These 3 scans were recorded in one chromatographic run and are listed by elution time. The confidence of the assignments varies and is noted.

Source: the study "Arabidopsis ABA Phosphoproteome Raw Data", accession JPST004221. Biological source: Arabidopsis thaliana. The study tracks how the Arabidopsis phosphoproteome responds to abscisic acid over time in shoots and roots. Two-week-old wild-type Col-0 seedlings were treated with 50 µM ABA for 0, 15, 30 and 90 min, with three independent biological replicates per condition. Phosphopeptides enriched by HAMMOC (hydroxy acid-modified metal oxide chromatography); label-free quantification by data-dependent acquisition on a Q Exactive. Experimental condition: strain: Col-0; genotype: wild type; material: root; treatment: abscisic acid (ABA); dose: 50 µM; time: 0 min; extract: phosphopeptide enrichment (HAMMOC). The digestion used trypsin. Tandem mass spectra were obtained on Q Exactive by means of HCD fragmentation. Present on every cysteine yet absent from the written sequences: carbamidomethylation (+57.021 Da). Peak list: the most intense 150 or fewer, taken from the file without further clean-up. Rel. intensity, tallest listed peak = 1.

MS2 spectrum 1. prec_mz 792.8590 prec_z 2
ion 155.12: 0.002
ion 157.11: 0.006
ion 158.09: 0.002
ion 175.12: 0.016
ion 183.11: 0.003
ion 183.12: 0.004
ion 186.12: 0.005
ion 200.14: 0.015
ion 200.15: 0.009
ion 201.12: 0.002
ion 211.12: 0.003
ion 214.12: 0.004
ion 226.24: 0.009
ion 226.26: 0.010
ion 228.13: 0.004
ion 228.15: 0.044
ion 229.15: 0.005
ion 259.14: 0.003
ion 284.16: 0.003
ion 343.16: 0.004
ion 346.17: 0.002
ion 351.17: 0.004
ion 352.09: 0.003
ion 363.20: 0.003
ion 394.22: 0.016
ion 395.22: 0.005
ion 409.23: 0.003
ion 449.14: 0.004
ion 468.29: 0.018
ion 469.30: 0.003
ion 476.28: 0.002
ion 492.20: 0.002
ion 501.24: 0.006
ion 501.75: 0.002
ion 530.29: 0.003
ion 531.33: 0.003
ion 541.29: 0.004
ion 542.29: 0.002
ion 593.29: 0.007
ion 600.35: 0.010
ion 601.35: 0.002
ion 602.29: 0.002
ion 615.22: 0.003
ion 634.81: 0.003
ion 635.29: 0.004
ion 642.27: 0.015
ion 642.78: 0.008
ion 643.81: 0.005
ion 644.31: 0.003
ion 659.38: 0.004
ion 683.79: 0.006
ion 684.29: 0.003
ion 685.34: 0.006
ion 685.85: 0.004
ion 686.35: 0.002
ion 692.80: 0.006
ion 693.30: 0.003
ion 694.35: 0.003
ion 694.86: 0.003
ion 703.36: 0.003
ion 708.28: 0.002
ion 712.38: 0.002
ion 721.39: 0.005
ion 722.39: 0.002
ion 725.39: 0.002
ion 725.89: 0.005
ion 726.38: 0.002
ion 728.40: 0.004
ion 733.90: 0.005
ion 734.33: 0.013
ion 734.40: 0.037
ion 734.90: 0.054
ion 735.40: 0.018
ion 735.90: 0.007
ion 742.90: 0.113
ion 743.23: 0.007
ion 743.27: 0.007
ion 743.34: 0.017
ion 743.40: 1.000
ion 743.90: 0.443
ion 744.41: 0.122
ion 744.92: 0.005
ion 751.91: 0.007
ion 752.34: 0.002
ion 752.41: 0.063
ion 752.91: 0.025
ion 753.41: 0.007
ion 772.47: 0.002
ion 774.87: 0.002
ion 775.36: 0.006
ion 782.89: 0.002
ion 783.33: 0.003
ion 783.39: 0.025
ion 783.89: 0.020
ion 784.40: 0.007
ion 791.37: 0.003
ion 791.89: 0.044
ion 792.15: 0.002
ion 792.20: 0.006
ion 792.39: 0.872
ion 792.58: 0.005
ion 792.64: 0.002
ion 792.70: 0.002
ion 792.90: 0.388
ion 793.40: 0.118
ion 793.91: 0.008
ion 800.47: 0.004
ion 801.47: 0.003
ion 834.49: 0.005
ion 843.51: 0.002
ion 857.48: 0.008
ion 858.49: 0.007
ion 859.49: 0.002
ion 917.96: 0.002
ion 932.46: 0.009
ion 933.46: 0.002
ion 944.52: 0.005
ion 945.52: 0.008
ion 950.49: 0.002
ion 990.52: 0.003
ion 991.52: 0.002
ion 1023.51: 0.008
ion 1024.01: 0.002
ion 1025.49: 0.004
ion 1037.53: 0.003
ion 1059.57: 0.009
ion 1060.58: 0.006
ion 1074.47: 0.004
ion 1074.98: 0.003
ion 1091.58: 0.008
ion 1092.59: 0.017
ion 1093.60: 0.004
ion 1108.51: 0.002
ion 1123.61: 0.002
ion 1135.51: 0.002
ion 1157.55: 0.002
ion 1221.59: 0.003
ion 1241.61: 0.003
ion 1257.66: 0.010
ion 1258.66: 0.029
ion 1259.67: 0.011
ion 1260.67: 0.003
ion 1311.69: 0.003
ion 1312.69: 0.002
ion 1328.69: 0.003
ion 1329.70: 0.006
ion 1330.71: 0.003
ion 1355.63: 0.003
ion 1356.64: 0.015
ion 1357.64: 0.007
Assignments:
y1 +R 175.12
y4 +PPV 468.29
y5 +S[Phospho] 635.29
y8 +PSL 932.46
y11 2+ +PSS[Phospho] 642.27
y12 2+ +T 692.80
b2 +IS 201.12
y1-H2O 157.11
y1-NH3 158.09
y8-H3PO4 834.49
y9-H3PO4 2+ 501.24
y11-H3PO4 2+ 593.29
y12-H3PO4 2+ 643.81
y12-H2O 2+ 683.79
b2-H2O 183.11
b3-H2O 284.16
y4 isotope 469.30
y9-H3PO4 2+ isotope 501.75
y11 2+ isotope 642.78
y12-H3PO4 2+ isotope 644.31
y12-H2O 2+ isotope 684.29
y12 2+ isotope 693.30
Peptide matches:
  ISTPSS[Phospho]PSLS[Phospho]PPVR: 0.30
  ISTPS[Phospho]SPSLS[Phospho]PPVR: 0.10
  ISTPSS[Phospho]PS[Phospho]LSPPVR: 0.05

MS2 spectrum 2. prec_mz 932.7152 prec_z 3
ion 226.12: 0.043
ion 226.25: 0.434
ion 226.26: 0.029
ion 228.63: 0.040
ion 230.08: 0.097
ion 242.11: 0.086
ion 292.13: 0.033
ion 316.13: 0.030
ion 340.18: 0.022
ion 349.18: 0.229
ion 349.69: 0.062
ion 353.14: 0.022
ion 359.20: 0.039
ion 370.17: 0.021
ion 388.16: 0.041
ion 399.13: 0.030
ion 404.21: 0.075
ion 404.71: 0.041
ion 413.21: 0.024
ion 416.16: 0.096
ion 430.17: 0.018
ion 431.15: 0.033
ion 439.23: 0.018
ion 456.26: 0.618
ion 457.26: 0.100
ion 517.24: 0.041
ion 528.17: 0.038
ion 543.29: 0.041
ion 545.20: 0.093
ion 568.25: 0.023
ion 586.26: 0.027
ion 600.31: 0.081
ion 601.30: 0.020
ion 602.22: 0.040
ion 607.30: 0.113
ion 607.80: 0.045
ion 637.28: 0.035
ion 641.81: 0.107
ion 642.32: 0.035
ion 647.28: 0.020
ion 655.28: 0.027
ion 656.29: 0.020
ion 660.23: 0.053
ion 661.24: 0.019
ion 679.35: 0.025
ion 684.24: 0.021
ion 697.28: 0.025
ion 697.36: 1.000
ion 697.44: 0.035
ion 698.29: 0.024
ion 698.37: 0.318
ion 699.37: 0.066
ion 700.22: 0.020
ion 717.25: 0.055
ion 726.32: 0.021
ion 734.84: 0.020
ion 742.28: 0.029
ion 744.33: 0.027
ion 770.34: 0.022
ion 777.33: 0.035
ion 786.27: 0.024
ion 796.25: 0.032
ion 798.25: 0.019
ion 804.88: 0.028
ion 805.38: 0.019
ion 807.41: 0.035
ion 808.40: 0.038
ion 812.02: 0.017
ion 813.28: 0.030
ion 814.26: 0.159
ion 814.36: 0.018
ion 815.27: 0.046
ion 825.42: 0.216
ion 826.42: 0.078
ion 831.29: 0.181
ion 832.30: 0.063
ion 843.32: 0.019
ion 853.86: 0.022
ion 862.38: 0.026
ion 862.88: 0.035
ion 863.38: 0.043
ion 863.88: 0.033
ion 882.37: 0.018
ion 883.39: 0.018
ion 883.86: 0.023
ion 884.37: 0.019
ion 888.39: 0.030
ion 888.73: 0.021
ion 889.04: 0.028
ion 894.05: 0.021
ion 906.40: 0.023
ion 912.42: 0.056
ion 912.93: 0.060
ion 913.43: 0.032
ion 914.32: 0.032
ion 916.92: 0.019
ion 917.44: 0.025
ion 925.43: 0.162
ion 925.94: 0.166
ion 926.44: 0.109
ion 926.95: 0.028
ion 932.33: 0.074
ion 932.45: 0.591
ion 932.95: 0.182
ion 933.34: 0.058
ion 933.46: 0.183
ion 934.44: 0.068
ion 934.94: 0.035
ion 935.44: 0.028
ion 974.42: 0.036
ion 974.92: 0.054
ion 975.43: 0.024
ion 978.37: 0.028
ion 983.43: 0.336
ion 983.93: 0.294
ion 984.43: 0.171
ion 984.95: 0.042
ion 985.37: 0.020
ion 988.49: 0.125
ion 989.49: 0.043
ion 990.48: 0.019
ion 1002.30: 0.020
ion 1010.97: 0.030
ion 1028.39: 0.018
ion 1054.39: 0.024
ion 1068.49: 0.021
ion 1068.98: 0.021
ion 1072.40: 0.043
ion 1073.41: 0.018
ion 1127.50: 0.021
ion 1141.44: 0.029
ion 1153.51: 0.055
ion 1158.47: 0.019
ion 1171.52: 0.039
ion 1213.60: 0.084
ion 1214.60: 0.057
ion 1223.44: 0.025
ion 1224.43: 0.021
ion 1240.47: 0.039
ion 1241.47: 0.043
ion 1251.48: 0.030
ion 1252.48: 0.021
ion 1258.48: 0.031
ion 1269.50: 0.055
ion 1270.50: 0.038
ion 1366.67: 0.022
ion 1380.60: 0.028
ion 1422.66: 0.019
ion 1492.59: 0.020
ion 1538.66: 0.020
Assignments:
y3 +PSR 359.20
y4 +P 456.26
y4 2+ 228.63
y5 +S 543.29
y6 +G 600.31
y7 +P 697.36
y7 2+ 349.18
y8 +Q 825.42
y8 2+ 413.21
y9 +Y 988.49
y11 +PQ 1213.60
y11 2+ 607.30
y12 +S[Phospho] 1380.60
y14 +GT 1538.66
y15 2+ +W 862.88
y16 2+ +S 906.40
y18 2+ +PG 983.43
b2 +DN 230.08
b3 +W 416.16
b4 +E 545.20
b5 +D 660.23
b6 +G 717.25
b7 +N 831.29
b9 +PG 985.37
b10 +S 1072.40
b11 +W 1258.48
y4-NH3 439.23
y7-H2O 679.35
y7-H2O 2+ 340.18
y8-H2O 807.41
y8-NH3 808.40
y8-H2O 2+ 404.21
y12-H3PO4 2+ 641.81
y15-H2O 2+ 853.86
y18-H3PO4 2+ 934.44
y18-H2O 2+ 974.42
y18-NH3 2+ 974.92
b3-NH3 399.13
b4-NH3 528.17
b6-NH3 700.22
b7-H2O 813.28
b7-NH3 814.26
b10-H2O 1054.39
b11-H2O 1240.47
a3 388.16
internal PQ 226.12
internal PGS 242.11
internal QY 292.13
internal WE 316.13
internal QPGS 370.17
internal NWE 430.17
internal WED 431.15
internal PQYQ 517.24
internal PGSWGT 586.26
y7 2+ isotope 349.69
y8-H2O 2+ isotope 404.71
y4 isotope 457.26
y11 2+ isotope 607.80
y12-H3PO4 2+ isotope 642.32
y7 isotope 698.37
y7 2nd isotope 699.37
b7-NH3 isotope 815.27
y8 isotope 826.42
b7 isotope 832.30
y15 2+ isotope 863.38
y15 2+ 2nd isotope 863.88
y18-H3PO4 2+ isotope 934.94
y18-H3PO4 2+ 2nd isotope 935.44
y18-NH3 2+ isotope 975.43
y18 2+ isotope 983.93
y18 2+ 2nd isotope 984.43
y9 isotope 989.49
b10 isotope 1073.41
y11 isotope 1214.60
b11-H2O isotope 1241.47
Peptide matches:
  DNWEDGNPGSWGTS[Phospho]PQYQPGSPPSR: 0.98
Modifications: phosphorylation on S14; Protein match: Putative transcription elongation factor SPT5 homolog 1 (At4g08350, Q9STN3); Protein's organism: Arabidopsis thaliana

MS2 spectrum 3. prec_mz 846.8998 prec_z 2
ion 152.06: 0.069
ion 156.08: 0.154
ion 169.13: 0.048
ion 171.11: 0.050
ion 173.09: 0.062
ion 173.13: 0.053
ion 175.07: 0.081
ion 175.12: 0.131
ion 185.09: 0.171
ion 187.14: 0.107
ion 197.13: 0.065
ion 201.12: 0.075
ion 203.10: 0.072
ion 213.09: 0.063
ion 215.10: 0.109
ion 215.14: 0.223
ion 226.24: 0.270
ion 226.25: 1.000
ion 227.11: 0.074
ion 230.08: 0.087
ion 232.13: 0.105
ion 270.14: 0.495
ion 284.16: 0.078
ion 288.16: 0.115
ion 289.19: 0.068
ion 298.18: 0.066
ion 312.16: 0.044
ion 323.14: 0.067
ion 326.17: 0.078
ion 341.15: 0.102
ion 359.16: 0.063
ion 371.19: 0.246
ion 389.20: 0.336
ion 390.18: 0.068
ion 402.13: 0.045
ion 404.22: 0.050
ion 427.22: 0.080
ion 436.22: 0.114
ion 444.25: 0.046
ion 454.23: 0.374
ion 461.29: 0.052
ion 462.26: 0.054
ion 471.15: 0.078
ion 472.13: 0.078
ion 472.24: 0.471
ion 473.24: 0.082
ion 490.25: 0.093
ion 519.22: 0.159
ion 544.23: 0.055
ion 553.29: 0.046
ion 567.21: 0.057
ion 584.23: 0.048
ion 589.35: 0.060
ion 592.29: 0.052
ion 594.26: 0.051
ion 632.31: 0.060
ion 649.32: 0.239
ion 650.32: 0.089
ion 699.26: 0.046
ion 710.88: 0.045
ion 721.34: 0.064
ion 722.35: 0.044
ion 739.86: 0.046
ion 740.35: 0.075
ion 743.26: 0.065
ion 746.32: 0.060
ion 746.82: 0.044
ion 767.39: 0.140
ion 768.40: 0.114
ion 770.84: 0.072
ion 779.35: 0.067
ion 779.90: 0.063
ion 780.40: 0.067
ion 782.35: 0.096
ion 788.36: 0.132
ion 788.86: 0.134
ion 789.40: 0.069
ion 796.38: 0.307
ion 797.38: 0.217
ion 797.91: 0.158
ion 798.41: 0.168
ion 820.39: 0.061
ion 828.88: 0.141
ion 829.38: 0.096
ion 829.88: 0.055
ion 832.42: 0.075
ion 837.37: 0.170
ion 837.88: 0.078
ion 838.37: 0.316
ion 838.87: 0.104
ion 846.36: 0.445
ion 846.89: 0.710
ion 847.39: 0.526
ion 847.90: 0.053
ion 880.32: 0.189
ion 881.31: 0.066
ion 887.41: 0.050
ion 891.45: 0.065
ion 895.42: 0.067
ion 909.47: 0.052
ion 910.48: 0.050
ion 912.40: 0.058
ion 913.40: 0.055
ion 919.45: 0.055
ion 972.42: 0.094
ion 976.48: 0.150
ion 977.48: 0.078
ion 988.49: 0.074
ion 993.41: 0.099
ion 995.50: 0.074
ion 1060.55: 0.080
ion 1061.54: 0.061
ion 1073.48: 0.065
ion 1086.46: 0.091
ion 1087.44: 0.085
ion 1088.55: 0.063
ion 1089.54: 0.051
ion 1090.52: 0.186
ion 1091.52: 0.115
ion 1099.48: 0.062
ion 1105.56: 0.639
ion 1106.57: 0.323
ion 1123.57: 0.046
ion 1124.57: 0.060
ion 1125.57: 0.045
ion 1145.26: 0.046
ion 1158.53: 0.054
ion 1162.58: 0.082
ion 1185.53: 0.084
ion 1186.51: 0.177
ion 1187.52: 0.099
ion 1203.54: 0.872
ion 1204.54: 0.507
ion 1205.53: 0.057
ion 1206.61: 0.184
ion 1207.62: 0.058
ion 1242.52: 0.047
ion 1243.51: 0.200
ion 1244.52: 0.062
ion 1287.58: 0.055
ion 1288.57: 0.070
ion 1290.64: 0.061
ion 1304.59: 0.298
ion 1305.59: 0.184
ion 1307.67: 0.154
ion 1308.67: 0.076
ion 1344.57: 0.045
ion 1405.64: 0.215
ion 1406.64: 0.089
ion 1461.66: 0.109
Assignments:
y2 +NV 232.13
y6 743.26
y7 +H 880.32
y8 +L 993.41
y10 +PL 1203.54
y11 +T 1304.59
y12 +T 1405.64
b2 +SS 175.07
b3 +I 288.16
b4 +T 389.20
b5 +T 490.25
b13 1461.66
b14 2+ +N 788.36
y2-NH3 215.10
y7-H3PO4 782.35
y8-H3PO4 895.42
y10-H3PO4 1105.56
y10-H2O 1185.53
y10-NH3 1186.51
y10-H3PO4 2+ 553.29
y11-H3PO4 1206.61
y12-H3PO4 1307.67
y13-H3PO4 2+ 710.88
b3-H2O 270.14
b4-H2O 371.19
b5-H2O 472.24
b14-H2O 2+ 779.35
a5 462.26
precursor-H3PO4 2+ 797.91
internal SI-CO 173.13
internal TT-H2O 185.09
internal IT-CO 187.14
internal IT-H2O 197.13
internal SI 201.12
internal TT 203.10
internal IT 215.14
internal DN 230.08
internal PLLH 461.29
internal PLLHQ 589.35
b5-H2O isotope 473.24
b14 2+ isotope 788.86
y10-H3PO4 isotope 1106.57
y10-NH3 isotope 1187.52
y10 isotope 1204.54
y11-H3PO4 isotope 1207.62
y11 isotope 1305.59
y12-H3PO4 isotope 1308.67
y12 isotope 1406.64
Peptide matches:
  SSITTPLLHQS[Phospho]TDNV: 0.80
  SSITTPLLHQST[Phospho]DNV: 0.20
Protein match: Protein WALLS ARE THIN 1 (WAT1, Q94AP3); Protein's organism: Arabidopsis thaliana